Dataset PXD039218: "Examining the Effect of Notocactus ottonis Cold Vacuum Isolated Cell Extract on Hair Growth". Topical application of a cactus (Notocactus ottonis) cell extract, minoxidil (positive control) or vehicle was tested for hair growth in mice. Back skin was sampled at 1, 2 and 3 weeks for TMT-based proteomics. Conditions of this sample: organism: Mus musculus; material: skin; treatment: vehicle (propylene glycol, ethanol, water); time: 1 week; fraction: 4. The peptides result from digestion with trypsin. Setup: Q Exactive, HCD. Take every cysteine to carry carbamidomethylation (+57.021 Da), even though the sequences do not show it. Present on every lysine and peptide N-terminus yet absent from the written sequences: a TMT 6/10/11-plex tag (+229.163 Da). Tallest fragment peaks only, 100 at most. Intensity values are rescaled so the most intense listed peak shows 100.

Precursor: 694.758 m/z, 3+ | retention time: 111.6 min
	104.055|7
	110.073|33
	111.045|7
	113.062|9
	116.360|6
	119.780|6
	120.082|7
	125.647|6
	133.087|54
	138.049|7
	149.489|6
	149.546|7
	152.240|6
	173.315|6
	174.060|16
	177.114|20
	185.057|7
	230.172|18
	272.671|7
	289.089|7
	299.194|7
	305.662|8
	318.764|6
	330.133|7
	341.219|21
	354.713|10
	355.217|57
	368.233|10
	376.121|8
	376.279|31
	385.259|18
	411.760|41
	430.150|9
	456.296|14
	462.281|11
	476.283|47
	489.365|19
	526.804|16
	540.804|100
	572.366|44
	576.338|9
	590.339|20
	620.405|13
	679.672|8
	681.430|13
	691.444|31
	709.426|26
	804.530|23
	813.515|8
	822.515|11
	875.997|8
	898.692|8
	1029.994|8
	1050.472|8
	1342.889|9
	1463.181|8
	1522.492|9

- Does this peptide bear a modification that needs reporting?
  Negative.

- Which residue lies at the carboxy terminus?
  K = lysine.

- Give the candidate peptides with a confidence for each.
  ALTGHLEEVVLAMLK, 0.99

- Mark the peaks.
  {"y1+ +K": 376.279, "y2+ +L": 489.365, "y3+ +M": 620.405, "y4+ +A": 691.444, "y5+ +L": 804.530, "b4+": 572.366, "b5+ +H": 709.426, "b5++": 355.217, "b6+ +L": 822.515, "b6++": 411.760, "b7++ +E": 476.283, "b8++ +E": 540.804, "b9++ +V": 590.339, "a5+": 681.430, "Imm-M": 104.055, "Imm-H": 110.073, "tag ion": 230.172}

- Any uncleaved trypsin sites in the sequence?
  Zero.

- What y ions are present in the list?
  y1, y2, y3, y4 and y5.

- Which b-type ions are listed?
  b4, b5, b6, b7, b8 and b9.